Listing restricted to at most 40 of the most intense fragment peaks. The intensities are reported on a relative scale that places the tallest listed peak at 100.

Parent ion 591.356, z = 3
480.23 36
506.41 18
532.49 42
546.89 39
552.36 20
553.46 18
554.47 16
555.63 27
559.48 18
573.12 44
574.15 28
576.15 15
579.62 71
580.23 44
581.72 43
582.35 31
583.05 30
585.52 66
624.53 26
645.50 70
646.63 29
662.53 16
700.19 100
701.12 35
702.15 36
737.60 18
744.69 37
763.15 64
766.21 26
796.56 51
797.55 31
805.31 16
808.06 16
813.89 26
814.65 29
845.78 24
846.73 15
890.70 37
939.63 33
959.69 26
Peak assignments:
480.23	y9++
532.49	y5
555.63	b10-H2O++
585.52	precursor-H2O+++
645.50	y6
646.63	y6 13C
702.15	y13++
744.69	y7
766.21	y14++
813.89	b15++ or y15-H2O++
814.65	b7
845.78	y8
846.73	y8 13C
Call: QLKDTVELTVISIGKK
Estimated probability: 0.99
Alternatives: none in contention
Formula: C79H142N20O25; Explained intensity: 34%; Cleavages seen: 7 of 15; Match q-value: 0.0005; Neutral mass: 1771.046 Da

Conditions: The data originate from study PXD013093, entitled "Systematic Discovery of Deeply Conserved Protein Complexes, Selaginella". The sample derives from Selaginella moellendorffii. The sample: run type: fraction series; material: green tissue; extract: native protein extract, size exclusion chromatography; fraction: SEC fraction 06. Protein digestion was performed with trypsin. The measurements were made on Orbitrap Fusion Lumos. Low-resolution MS/MS; allow 0.5 m/z on fragment masses.